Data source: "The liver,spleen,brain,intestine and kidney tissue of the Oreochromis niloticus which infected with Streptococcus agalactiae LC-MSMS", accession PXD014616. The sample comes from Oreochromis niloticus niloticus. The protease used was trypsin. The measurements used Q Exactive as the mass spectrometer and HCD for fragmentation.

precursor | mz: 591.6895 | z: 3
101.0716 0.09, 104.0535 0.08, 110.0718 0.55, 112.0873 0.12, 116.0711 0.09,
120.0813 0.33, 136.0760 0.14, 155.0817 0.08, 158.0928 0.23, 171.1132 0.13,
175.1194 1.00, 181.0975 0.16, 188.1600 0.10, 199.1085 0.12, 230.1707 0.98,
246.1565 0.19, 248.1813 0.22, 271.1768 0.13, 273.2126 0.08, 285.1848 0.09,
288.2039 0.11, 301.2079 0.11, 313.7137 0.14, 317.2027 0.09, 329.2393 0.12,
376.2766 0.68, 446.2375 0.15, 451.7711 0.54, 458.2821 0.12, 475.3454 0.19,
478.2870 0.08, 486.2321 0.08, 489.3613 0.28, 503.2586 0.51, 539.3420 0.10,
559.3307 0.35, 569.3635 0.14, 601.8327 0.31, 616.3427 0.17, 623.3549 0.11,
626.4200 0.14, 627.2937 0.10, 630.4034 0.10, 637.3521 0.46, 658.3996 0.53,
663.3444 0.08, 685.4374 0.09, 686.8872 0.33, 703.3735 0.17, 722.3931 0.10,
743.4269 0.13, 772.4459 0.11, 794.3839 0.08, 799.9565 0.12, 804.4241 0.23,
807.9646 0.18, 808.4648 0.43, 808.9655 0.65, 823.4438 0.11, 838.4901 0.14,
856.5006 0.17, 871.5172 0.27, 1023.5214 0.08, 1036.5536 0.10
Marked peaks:
y1 175.1194
y2 288.2039
y6 685.4374
y7 871.5172
b1 301.2079
b4++ 451.7711
b6++ 601.8327
b7++ 637.3521
b8++ 686.8872
b9++ 743.4269
y1-NH3 158.0928
y2-NH3 271.1768
a1 273.2126
immonium R-NH3 112.0873
intact tag 230.1707
Peptide call: (+229.16)-AEK(+229.16)DWNAVLLR - 0.99
Elemental formula: C75[13C]8H135N19[15N]2O21; Calculated mass: 1772.0350 Da; Error: +6.5 ppm; Explained intensity: 34%; Bond coverage: 8 of 10; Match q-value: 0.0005; From protein: UDP-glucose 4-epimerase (GALE, I3JN19); Organism: Oreochromis niloticus; Measured neutral mass: 1772.047 Da; Residues whose order the peaks leave open: E2-D4